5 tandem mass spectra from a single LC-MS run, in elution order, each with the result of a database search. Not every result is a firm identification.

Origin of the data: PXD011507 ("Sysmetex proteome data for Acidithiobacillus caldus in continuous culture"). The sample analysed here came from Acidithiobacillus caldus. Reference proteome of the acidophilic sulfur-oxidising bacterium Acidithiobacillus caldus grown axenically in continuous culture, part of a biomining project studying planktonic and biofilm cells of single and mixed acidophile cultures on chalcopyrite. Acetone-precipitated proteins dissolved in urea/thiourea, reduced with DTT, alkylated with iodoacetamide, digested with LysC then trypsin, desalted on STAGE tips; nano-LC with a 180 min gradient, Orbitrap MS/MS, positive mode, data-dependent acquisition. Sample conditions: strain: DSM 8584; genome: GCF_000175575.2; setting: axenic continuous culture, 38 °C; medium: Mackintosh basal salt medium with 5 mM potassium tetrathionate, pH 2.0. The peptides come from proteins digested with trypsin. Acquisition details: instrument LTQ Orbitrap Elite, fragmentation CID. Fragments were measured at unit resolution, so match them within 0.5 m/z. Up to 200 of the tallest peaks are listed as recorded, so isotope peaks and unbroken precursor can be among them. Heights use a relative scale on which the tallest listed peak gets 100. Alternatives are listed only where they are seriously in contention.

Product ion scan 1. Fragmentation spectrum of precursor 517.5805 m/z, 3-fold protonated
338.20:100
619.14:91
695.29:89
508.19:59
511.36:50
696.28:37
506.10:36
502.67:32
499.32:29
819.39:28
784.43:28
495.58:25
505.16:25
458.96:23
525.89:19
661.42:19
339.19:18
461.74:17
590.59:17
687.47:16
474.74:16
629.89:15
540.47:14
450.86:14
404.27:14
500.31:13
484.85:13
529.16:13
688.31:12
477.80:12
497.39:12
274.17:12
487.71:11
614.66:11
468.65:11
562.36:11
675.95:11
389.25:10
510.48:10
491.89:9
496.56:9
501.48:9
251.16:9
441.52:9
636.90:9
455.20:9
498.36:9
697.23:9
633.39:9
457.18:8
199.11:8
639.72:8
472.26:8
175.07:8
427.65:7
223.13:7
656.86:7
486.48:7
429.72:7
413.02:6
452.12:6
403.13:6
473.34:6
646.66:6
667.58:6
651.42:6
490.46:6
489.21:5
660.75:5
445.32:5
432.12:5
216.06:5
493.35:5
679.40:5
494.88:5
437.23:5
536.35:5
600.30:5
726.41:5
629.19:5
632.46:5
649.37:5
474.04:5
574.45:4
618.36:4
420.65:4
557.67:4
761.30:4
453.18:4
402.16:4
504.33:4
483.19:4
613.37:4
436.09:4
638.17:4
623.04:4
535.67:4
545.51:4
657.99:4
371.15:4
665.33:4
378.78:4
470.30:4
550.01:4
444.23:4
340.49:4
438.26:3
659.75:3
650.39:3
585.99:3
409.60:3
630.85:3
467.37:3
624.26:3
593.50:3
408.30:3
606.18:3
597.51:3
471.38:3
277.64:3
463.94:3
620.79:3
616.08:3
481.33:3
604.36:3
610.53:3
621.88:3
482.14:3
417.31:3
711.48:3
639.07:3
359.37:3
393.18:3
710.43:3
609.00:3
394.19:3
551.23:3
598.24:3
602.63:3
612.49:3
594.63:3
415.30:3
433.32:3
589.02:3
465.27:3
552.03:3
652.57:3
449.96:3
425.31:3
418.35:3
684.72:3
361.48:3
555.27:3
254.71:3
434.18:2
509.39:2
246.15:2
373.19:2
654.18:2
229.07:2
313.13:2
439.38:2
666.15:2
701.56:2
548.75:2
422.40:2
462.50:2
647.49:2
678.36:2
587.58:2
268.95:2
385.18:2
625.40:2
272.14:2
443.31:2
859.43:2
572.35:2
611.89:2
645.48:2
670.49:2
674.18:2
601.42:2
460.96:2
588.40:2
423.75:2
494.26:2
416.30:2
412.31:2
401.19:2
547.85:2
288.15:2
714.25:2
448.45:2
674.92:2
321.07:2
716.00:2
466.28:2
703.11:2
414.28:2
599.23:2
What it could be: {"EANWKDRDVMMR": "99%"}
Explained peaks: 437.23 = y3; 404.27 = y6^2+; 461.74 = y7^2+; 525.89 = y8^2+; 619.14 = y9^2+; 675.95 = y10^2+; 450.86 = b7^2+; 508.19 = b8^2+

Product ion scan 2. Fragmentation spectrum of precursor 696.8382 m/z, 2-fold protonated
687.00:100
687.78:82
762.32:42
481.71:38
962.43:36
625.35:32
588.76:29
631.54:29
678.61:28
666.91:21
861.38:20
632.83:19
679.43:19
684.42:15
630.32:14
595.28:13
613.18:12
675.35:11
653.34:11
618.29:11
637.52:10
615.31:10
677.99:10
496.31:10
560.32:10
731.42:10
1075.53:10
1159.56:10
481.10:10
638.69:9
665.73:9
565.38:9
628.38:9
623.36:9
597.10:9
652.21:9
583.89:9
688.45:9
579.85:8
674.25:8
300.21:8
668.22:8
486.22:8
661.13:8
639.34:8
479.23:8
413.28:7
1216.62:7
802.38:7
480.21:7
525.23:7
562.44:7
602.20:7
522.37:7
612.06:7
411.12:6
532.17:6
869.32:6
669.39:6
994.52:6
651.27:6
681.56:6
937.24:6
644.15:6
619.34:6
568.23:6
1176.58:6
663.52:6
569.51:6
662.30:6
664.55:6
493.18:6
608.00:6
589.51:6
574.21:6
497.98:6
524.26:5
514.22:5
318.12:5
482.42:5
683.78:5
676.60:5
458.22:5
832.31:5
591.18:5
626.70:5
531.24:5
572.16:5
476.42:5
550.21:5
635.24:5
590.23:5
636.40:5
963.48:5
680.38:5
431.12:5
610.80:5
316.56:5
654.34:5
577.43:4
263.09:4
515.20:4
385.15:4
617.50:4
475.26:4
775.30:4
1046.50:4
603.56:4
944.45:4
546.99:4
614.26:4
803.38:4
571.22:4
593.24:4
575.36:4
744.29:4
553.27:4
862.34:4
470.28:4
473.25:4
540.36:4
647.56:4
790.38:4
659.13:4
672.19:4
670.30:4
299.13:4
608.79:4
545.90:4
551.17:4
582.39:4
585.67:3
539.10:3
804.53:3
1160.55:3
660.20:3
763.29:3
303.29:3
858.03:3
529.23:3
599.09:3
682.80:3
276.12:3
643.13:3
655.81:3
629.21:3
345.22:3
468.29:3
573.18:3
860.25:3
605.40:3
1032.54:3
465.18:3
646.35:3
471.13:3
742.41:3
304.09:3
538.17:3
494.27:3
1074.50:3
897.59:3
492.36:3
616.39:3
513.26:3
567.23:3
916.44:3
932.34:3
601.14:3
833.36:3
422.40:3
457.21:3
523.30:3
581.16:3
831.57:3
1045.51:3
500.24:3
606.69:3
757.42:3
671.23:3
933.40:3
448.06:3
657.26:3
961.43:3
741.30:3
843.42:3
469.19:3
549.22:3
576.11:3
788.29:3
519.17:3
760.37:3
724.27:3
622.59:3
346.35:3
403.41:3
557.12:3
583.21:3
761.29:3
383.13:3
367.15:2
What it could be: {"SETITVFEDHSK": "99%"}
Explained peaks: 486.22 = y4; 615.31 = y5; 762.32 = y6; 861.38 = y7; 962.43 = y8; 481.71 = y8^2+; 1075.53 = y9; 1176.58 = y10; 588.76 = y10^2+; 653.34 = y11^2+; 318.12 = b3; 843.42 = y7-H2O; 944.45 = y8-H2O; 514.22 = b5-H2O; 760.37 = b7-H2O; 1159.56 = b10 or y10-NH3; 616.39 = y5 iso1; 763.29 = y6 iso1; 862.34 = y7 iso1; 963.48 = y8 iso1

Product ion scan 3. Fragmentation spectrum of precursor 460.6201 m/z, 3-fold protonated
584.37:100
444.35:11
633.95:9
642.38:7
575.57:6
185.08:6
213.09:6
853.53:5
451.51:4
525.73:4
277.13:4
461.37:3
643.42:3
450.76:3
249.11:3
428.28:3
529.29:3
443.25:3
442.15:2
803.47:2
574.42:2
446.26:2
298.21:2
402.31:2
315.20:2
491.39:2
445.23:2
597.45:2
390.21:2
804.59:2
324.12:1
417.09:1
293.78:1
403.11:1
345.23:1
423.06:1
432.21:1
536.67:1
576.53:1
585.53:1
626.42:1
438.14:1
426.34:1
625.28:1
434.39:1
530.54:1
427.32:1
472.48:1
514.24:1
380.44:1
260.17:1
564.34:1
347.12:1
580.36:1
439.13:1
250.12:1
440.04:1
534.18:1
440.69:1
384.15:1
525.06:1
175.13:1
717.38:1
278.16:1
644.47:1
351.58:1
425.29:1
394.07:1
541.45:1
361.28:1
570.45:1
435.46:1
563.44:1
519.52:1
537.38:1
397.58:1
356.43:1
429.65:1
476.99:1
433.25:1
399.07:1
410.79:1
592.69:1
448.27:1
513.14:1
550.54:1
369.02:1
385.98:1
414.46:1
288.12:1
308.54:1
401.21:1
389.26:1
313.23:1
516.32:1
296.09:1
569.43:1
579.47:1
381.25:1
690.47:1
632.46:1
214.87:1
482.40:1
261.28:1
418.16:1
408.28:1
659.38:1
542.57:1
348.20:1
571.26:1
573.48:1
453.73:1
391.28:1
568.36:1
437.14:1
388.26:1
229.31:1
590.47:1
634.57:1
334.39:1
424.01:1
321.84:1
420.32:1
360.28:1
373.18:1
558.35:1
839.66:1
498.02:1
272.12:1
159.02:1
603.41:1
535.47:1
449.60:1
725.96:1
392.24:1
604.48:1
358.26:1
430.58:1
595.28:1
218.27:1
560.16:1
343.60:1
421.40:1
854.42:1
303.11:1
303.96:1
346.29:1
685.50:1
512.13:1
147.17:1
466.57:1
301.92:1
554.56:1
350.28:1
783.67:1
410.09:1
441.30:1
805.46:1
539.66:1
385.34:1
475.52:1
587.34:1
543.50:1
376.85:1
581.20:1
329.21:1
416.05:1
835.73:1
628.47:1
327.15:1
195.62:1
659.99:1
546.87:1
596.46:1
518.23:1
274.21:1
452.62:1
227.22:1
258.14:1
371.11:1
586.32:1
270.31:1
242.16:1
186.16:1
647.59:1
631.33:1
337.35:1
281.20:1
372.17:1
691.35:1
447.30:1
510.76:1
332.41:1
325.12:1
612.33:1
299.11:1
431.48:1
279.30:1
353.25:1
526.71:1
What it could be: no confident match

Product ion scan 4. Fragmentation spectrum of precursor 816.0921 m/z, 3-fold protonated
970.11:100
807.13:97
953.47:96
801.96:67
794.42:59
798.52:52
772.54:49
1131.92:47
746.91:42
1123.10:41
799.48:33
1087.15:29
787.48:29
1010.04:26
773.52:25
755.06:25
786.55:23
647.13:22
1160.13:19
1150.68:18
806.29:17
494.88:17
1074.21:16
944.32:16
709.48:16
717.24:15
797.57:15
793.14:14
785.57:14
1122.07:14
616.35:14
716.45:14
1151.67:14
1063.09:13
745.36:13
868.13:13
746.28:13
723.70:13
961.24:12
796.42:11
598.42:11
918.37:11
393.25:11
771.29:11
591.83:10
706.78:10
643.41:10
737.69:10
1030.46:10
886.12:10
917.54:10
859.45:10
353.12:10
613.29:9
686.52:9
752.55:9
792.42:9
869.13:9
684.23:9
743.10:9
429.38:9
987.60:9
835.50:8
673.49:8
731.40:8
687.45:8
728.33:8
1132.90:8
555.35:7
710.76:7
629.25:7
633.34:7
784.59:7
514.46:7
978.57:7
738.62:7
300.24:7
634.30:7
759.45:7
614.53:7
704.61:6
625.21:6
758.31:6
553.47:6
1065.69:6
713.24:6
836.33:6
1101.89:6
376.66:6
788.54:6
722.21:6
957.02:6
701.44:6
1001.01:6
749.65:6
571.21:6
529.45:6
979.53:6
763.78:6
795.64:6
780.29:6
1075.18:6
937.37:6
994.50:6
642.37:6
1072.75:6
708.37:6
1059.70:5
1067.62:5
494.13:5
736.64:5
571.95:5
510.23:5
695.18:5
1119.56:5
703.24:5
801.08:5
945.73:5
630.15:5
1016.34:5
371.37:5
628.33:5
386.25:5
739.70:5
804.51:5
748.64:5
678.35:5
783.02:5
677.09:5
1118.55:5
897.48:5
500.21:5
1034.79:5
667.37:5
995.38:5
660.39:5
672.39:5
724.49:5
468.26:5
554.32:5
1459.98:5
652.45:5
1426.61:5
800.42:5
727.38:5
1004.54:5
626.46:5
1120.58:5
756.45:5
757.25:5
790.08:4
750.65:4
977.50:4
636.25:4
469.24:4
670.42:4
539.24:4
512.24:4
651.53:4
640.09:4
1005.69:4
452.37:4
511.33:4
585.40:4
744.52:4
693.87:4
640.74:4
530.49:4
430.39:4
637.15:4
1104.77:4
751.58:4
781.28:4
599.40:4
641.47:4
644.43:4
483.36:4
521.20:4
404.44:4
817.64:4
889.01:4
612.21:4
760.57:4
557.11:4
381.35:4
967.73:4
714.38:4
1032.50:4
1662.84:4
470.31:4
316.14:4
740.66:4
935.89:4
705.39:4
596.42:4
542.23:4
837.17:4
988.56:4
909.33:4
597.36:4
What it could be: {"ALDEIAVDPTRYDSDRVAALAGK": "80%"}
Explained peaks: 785.57 = y8; 393.25 = y8^2+; 987.60 = y10; 868.13 = y16^2+; 917.54 = y17^2+; 953.47 = y18^2+; 1074.21 = y20^2+; 716.45 = y20^3+; 1131.92 = y21^2+; 755.06 = y21^3+; 300.24 = b3; 429.38 = b4; 542.23 = b5; 613.29 = b6; 1030.46 = b19^2+; 1122.07 = b21^2+; 1150.68 = b22^2+; 988.56 = y10 iso1

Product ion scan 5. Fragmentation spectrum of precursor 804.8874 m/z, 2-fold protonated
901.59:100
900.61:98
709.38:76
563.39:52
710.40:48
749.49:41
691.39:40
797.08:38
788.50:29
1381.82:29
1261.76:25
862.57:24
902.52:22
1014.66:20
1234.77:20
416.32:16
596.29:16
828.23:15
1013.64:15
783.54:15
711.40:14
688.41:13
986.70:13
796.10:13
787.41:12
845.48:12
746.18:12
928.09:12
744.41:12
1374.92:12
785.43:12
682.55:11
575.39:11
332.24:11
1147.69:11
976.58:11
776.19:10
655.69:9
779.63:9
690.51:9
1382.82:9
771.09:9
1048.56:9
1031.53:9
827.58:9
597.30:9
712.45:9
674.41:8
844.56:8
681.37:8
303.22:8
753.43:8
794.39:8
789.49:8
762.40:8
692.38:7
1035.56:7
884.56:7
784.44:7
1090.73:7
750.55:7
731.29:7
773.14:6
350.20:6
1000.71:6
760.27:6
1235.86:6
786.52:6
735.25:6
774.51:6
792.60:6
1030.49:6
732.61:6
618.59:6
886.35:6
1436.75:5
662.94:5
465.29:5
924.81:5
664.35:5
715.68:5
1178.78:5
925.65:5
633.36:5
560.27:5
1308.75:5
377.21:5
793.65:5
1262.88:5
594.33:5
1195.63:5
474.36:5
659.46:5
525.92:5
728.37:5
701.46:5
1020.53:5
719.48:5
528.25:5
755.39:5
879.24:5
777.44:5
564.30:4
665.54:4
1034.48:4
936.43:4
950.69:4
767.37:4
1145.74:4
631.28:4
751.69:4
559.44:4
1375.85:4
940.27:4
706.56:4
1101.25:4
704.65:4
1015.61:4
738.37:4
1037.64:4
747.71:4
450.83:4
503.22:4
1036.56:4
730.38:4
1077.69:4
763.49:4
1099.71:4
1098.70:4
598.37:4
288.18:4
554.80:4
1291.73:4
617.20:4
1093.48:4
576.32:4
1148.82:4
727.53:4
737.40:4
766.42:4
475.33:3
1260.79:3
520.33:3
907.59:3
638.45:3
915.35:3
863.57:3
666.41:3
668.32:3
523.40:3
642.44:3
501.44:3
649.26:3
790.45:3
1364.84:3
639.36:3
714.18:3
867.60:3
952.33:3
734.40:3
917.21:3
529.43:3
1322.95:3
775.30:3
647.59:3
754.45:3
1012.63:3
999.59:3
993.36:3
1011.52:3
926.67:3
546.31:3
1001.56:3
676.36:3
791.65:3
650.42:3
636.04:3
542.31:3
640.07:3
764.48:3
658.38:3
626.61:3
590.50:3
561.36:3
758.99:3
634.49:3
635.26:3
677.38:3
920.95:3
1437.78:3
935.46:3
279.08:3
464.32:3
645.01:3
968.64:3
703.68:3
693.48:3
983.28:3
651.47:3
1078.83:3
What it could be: {"DYADMLPEVTADLR": "85%"}
Explained peaks: 288.18 = y2; 474.36 = y4; 575.39 = y5; 674.41 = y6; 900.61 = y8; 1013.64 = y9; 279.08 = b2; 350.20 = b3; 465.29 = b4; 596.29 = b5; 709.38 = b6; 935.46 = b8; 1034.48 = b9; 785.43 = y7-H2O; 332.24 = b3-H2O; 691.39 = b6-H2O; 788.50 = b7-H2O; 681.37 = a6; 796.10 = precursor-H2O^2+; 576.32 = y5 iso1; 692.38 = b6-H2O iso1; 789.49 = b7-H2O iso1